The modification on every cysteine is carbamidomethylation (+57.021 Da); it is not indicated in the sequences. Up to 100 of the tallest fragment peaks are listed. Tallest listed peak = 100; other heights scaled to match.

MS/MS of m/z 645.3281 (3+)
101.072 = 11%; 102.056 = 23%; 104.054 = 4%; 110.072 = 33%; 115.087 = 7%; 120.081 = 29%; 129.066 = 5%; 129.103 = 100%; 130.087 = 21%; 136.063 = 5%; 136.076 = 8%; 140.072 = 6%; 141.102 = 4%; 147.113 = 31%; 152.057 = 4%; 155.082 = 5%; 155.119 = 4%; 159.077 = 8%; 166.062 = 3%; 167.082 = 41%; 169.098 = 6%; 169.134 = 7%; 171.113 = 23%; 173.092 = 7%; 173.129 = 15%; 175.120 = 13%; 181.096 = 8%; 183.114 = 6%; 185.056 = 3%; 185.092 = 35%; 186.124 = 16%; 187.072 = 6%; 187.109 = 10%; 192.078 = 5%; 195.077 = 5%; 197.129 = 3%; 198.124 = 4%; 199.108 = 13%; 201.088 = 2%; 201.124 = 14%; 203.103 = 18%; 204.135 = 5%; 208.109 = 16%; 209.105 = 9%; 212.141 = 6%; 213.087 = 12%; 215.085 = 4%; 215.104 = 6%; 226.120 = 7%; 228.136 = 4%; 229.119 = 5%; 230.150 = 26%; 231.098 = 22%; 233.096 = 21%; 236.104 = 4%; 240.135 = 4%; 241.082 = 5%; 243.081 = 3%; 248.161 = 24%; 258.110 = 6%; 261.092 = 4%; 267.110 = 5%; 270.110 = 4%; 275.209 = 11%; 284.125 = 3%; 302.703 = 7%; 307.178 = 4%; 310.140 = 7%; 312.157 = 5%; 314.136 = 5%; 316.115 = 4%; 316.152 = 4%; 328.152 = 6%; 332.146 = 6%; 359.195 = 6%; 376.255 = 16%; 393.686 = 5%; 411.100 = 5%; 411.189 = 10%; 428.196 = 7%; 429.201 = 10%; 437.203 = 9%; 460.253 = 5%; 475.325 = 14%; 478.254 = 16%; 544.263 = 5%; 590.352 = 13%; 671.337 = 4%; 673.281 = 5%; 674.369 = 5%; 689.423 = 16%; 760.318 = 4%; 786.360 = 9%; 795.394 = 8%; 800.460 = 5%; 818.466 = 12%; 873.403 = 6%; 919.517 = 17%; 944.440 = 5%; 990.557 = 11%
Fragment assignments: 102.056 = Imm-E, 129.103 = y(1)-H2O, 130.087 = y(1)-NH3, 141.102 = b(3)-H2O++, 147.113 = y(1), 171.113 = b(2), 275.209 = y(2), 316.115 = int(DAE), 316.152 = int(DVT), 376.255 = y(3), 393.686 = b(8)++, 428.196 = b(9)-H2O++, 437.203 = b(9)++, 460.253 = y(8)++, 475.325 = y(4), 590.352 = y(5), 671.337 = b(7), 689.423 = y(6), 786.360 = b(8), 800.460 = y(7)-H2O, 818.466 = y(7), 873.403 = b(9), 919.517 = y(8), 944.440 = b(10), 990.557 = y(9)
Potential peptides:
1) IGKGDAEDSAATEVDVTKK (confidence 99%)
Formula: C80H136N22O33
Error: -0.8 ppm
Share of listed intensity explained: 35%
Backbone bonds with an ion: 13 of 18
Taxon: Neurospora crassa
Precursor neutral mass: 1932.962 Da
Residues the ladder does not order: I1-G2, K3-E7

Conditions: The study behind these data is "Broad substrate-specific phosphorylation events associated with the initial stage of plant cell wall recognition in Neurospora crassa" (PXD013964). Sample organism: Neurospora crassa. Sample conditions: strain: FGSC 2489; genotype: wild type; medium: Vogel's salts, pre-grown on 2% sucrose; treatment: glucomannodextrins; dose: 2 mM; time: 2 minute; extract: IMAC phosphopeptide enrichment. The digestion used trypsin. MS/MS acquired on Q Exactive.